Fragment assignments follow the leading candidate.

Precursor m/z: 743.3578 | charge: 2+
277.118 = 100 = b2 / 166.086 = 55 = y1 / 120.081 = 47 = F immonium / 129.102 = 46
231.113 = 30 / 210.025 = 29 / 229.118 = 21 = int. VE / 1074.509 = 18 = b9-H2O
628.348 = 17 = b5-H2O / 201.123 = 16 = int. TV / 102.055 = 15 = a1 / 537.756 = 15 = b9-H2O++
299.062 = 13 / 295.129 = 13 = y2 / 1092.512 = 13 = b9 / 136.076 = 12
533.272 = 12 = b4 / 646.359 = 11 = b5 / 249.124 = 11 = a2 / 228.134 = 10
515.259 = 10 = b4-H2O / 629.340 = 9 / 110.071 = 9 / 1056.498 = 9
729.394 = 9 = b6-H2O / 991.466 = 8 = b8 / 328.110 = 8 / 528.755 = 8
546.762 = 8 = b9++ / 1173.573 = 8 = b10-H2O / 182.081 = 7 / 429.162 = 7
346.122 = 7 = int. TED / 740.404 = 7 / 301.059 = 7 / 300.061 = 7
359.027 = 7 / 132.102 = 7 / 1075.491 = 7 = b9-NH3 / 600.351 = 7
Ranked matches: {"EFKQITEDTVEF": "99%"}
Modifications: none; Matched intensity: 64%; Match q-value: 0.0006; Organism: Homo sapiens; Measured neutral mass: 1484.701 Da; Residues whose order the peaks leave open: E1-F2, K3-Q4, T6-D8

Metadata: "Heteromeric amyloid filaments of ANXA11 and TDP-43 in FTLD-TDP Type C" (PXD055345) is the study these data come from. This one is from Homo sapiens. Cleavage enzyme: chymotrypsin. MS2 spectra: HCD, acquired on Q Exactive Plus.